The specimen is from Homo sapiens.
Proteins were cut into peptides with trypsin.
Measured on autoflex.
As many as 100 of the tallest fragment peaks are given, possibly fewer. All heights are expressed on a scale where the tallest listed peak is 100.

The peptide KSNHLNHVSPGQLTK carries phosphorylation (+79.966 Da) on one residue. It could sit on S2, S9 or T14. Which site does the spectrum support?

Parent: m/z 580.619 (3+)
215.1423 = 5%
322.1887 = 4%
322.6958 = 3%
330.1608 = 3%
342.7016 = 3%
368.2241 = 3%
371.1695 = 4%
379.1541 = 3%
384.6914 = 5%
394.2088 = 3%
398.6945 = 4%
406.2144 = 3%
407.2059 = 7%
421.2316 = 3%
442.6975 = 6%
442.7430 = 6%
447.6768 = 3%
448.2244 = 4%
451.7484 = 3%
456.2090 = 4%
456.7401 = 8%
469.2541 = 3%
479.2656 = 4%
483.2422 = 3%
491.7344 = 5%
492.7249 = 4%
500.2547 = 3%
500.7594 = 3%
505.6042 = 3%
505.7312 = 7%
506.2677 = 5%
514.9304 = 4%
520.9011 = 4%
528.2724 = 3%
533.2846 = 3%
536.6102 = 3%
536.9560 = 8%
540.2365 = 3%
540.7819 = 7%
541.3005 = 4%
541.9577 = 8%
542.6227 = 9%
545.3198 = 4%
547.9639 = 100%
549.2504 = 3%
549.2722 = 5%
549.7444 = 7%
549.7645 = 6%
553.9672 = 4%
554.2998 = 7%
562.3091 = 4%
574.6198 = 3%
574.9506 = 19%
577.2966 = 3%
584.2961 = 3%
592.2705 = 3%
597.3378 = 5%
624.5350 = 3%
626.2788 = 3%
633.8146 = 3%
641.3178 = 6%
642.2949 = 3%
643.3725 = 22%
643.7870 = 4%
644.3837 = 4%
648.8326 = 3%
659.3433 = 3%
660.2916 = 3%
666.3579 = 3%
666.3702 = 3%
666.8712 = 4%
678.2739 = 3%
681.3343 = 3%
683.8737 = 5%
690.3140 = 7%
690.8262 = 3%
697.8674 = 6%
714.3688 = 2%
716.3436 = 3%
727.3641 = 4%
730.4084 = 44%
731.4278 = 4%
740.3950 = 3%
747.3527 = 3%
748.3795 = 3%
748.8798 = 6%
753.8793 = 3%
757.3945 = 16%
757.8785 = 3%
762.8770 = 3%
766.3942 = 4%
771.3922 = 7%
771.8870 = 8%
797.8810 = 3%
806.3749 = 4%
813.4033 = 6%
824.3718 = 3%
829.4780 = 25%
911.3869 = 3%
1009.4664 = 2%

It is S2, and not S9, that fits b8++ at 505.7312, y7 at 730.4084 and y8 at 829.4780. Compatible with y6 at 643.3725, y7 at 730.4084 and y8 at 829.4780: S2. Not compatible: T14. The modification is assigned to S2: KS[Phospho]NHLNHVSPGQLTK.

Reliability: high
Peak assignments: y6 643.3725, y6++ 322.1887, y7 +S 730.4084, y8 +V 829.4780, y11++ +LNH 597.3378, y14++ +S[Phospho]NH 806.3749, b5 660.2916, b7 +NH 911.3869, b8++ +V 505.7312, b9++ +S 549.2504, b11++ +PG 626.2788, b12++ +Q 690.3140, y13-NH3++ 714.3688, y14-H3PO4++ 757.3945, y14-NH3++ 797.8810, b5-H3PO4 562.3091, b6-NH3++ 379.1541, b7-H3PO4 813.4033, b7-H3PO4++ 407.2059, b7-NH3++ 447.6768, b8-H3PO4++ 456.7401, b9-H3PO4++ 500.2547, b9-H2O++ 540.2365, b11-H3PO4++ 577.2966, b12-H3PO4++ 641.3178, b13-H3PO4++ 697.8674, b14-H3PO4++ 748.3795, precursor-H3PO4+++ 547.9639, precursor-H2O+++ 574.6198, precursor-NH3+++ 574.9506, b9-H3PO4++ isotope 500.7594